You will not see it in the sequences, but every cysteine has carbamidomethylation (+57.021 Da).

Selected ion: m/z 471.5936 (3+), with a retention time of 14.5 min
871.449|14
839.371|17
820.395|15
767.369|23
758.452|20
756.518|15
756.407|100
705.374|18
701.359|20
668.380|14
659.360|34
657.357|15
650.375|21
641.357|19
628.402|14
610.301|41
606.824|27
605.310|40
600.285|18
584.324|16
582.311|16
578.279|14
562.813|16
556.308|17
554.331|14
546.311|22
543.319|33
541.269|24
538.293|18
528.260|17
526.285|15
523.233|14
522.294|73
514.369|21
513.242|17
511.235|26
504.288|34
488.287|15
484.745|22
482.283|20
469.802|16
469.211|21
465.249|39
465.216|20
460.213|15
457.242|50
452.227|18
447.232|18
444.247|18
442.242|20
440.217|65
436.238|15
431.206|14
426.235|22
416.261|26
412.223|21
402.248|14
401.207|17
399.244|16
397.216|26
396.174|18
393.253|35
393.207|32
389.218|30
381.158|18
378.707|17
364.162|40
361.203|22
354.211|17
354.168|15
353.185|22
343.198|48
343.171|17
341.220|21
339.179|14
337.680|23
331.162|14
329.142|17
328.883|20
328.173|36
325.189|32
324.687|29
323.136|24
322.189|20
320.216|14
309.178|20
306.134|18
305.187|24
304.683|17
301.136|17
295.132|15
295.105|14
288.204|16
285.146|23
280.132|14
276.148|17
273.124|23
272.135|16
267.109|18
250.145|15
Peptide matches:
- TVKDVNPHEFVK (secure, 99%)
Chemical formula: C64H101N17O19
Monoisotopic mass: 1411.7460 Da
Precursor error: +9.2 ppm
Backbone bonds with an ion: 7 of 11
Source protein: Predicted protein (F2E598)
Residues the ladder does not order: T1-V2, K3-D4, F10-K12
Fragment assignments:
393.25	y(3)
522.29	y(4)
659.36	y(5)
756.41	y(6)
378.71	y(6)^2+
606.82	y(10)^2+
444.25	b(4)
543.32	b(5)
657.36	b(6)
504.29	y(4)-18
426.24	b(4)-18
526.29	b(5)-17

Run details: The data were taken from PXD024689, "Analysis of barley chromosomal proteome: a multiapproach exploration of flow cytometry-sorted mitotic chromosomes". The sample was sourced from Hordeum vulgare. Sample details: strain: Morex. Digestion enzyme: trypsin. Spectrometer: maXis.